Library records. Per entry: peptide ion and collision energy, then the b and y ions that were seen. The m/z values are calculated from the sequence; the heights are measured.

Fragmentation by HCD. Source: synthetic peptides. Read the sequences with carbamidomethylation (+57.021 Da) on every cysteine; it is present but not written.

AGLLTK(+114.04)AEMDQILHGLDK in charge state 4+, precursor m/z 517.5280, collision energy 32
129.066; 220 = b2
147.113; 260 = y1
242.150; 650 = b3
262.140; 210 = y2
285.156; 160 = y5(2+)
341.698; 110 = y6(2+)
355.234; 100 = b4
375.224; 80 = y3
390.538; 20 = y10(3+)
398.240; 110 = y7(2+)
432.245; 660 = y4
456.282; 80 = b5
462.269; 140 = y8(2+)
519.783; 410 = y9(2+)
537.943; 130 = y13(3+)
569.304; 940 = y5
571.626; 570 = y14(3+)
585.303; 640 = y10(2+)
609.321; 350 = y15(3+)
641.000; 60 = b17(3+)
647.015; 40 = y16(3+)
649.824; 320 = y11(2+)
682.388; 1000 = y6
685.343; 750 = y12(2+)
698.420; 80 = b6
749.900; 40 = b13(2+)
769.457; 70 = b7
795.472; 460 = y7
806.412; 340 = y13(2+)
856.935; 400 = y14(2+)
898.499; 80 = b8
913.477; 110 = y15(2+)
923.531; 160 = y8
1038.558; 300 = y9
1144.567; 60 = b10
1169.598; 150 = y10
1298.641; 60 = y11
1369.678; 100 = y12

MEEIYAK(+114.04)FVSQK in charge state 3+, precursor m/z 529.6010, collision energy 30
147.113; 300 = y1
261.090; 580 = b2
275.171; 100 = y2
304.674; 30 = y5(2+)
362.203; 880 = y3
390.133; 520 = b3
425.743; 190 = y6(2+)
461.272; 630 = y4
503.217; 180 = b4
542.793; 410 = y8(2+)
599.335; 140 = y9(2+)
608.340; 1000 = y5
663.856; 60 = y10(2+)
666.280; 80 = b5
728.378; 100 = y11(2+)
737.317; 70 = b6
850.478; 340 = y6
921.515; 390 = y7
1084.579; 340 = y8
1197.663; 30 = y9

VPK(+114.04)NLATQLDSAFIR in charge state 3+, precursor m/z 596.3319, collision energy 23
175.119; 40 = y1
197.128; 20 = b2
288.203; 30 = y2
333.700; 20 = b5(2+)
354.687; 10 = y6(2+)
369.219; 100 = b6(2+)
411.229; 130 = y7(2+)
419.743; 120 = b7(2+)
435.271; 140 = y3
475.259; 280 = y8(2+)
483.772; 350 = b8(2+)
506.309; 140 = y4
525.783; 200 = y9(2+)
540.314; 300 = b9(2+)
553.309; 20 = b4
561.301; 10 = y10(2+)
593.341; 390 = y5
597.828; 210 = b10(2+)
641.344; 70 = b11(2+)
666.393; 80 = b5
676.862; 40 = b12(2+)
708.367; 1000 = y6
737.430; 320 = b6
750.396; 10 = b13(2+)
795.934; 30 = y13(2+)
821.452; 580 = y7
838.478; 140 = b7
844.460; 60 = y14(2+)
949.510; 160 = y8
966.537; 150 = b8
1050.558; 80 = y9

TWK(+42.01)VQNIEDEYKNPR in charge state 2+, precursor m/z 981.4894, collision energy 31
175.119; 70 = y1
272.172; 410 = y2
288.134; 240 = b2
386.215; 260 = y3
458.240; 1000 = b3
514.310; 140 = y4
557.308; 180 = b4
677.373; 200 = y5
685.367; 20 = b5
703.339; 30 = y11(2+)
752.873; 90 = y12(2+)
806.416; 420 = y6
837.926; 280 = y13(2+)
912.494; 30 = b7
921.442; 250 = y7
930.966; 30 = y14(2+)
1050.485; 630 = y8
1163.569; 360 = y9
1277.612; 650 = y10
1405.671; 790 = y11
1504.739; 660 = y12
1674.845; 190 = y13

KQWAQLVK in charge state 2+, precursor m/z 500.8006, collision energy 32
147.113; 530 = y1
246.181; 265 = y2
257.161; 120 = b2
321.672; 84 = b5(2+)
359.265; 120 = y3
378.214; 12 = b6(2+)
427.748; 96 = b7(2+)
443.240; 60 = b3
487.324; 108 = y4
514.277; 84 = b4
558.361; 313 = y5
642.336; 289 = b5
744.440; 1000 = y6
755.420; 325 = b6
854.488; 217 = b7
872.499; 530 = y7

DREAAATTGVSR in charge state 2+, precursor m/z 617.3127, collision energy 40
175.119; 450 = y1
272.135; 140 = b2
559.799; 1000 = y11(2+)
614.289; 80 = b6
620.336; 140 = y6
691.373; 240 = y7
762.410; 260 = y8
833.448; 220 = y9
873.406; 230 = b9
962.490; 230 = y10

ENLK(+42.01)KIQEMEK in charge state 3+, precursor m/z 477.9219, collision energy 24
147.113; 100 = y1
244.093; 80 = b2
276.155; 50 = y2
332.652; 40 = y5(2+)
389.194; 60 = y6(2+)
407.196; 90 = y3
453.242; 840 = y7(2+)
536.238; 240 = y4
538.294; 1000 = y8(2+)
594.836; 610 = y9(2+)
651.858; 100 = y10(2+)
664.297; 290 = y5
777.381; 130 = y6
905.476; 60 = y7

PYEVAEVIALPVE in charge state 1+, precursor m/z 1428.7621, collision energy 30
261.123; 150 = b2
344.182; 80 = y3
390.166; 680 = b3
457.266; 30 = y4
489.234; 660 = b4
560.271; 440 = b5
689.314; 1000 = b6
788.383; 810 = b7
901.467; 360 = b8
972.504; 400 = b9
1085.588; 20 = b10

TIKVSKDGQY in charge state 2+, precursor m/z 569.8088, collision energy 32
182.081; 160 = y1
215.139; 210 = b2
310.140; 20 = y2
343.234; 60 = b3
367.161; 40 = y3
442.302; 220 = b4
462.743; 910 = y8(2+)
479.272; 50 = b9(2+)
482.188; 30 = y4
519.285; 60 = y9(2+)
529.334; 40 = b5
610.283; 180 = y5
657.429; 10 = b6
697.315; 810 = y6
772.456; 20 = b7
796.384; 840 = y7
829.478; 20 = b8
924.479; 1000 = y8
957.536; 40 = b9

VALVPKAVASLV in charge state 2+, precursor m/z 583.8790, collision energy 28
118.086; 190 = y1
171.113; 410 = b2
231.170; 260 = y2
284.197; 1000 = b3
318.202; 30 = y3
383.265; 390 = b4
389.239; 20 = y4
392.750; 70 = y8(2+)
425.281; 20 = b9(2+)
442.284; 10 = y9(2+)
468.797; 80 = b10(2+)
525.340; 10 = b11(2+)
608.413; 10 = b6
679.450; 30 = b7
778.519; 40 = b8
784.493; 720 = y8
849.556; 70 = b9
883.561; 100 = y9
936.588; 250 = b10
996.645; 90 = y10
1049.672; 60 = b11
1067.682; 20 = y11

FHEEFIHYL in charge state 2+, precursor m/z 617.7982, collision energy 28
132.102; 10 = y1
285.135; 1000 = b2
295.165; 360 = y2
414.177; 210 = b3
432.224; 390 = y3
470.719; 930 = b7(2+)
543.220; 120 = b4
544.264; 750 = y8(2+)
545.308; 50 = y4
552.251; 240 = b8(2+)
690.288; 230 = b5
692.377; 70 = y5
803.372; 610 = b6
821.419; 130 = y6
940.431; 200 = b7
950.462; 520 = y7
1087.521; 20 = y8

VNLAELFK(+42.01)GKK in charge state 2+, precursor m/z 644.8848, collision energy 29
147.113; 330 = y1
214.119; 1000 = b2
327.203; 340 = b3
332.229; 100 = y3
398.240; 100 = b4
502.335; 100 = y4
538.329; 430 = y9(2+)
595.351; 580 = y10(2+)
649.403; 160 = y5
762.487; 310 = y6
891.530; 700 = y7
962.567; 740 = y8
1075.651; 360 = y9

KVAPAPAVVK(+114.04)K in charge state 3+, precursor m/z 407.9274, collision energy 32
147.113; 40 = y1
228.171; 20 = b2
244.663; 10 = y3(2+)
282.679; 60 = b6(2+)
294.197; 10 = y4(2+)
299.208; 190 = b3
378.242; 250 = y6(2+)
389.251; 490 = y2
396.261; 110 = b4
467.298; 1000 = b5
488.319; 440 = y3
564.350; 10 = b6
587.388; 380 = y4
635.388; 270 = b7
658.425; 340 = y5
734.456; 40 = b8
755.477; 120 = y6
826.515; 10 = y7

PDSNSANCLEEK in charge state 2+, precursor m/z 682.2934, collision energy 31
147.113; 280 = y1
213.087; 1000 = b2
276.155; 360 = y2
300.119; 360 = b3
405.198; 270 = y3
414.162; 240 = b4
501.194; 110 = b5
518.282; 200 = y4
572.231; 60 = b6
678.313; 290 = y5
686.274; 70 = b7
792.356; 470 = y6
846.305; 60 = b8
863.393; 540 = y7
950.425; 590 = y8
959.389; 60 = b9
1064.468; 320 = y9
1088.431; 60 = b10
1151.500; 790 = y10
1217.474; 50 = b11
1266.527; 680 = y11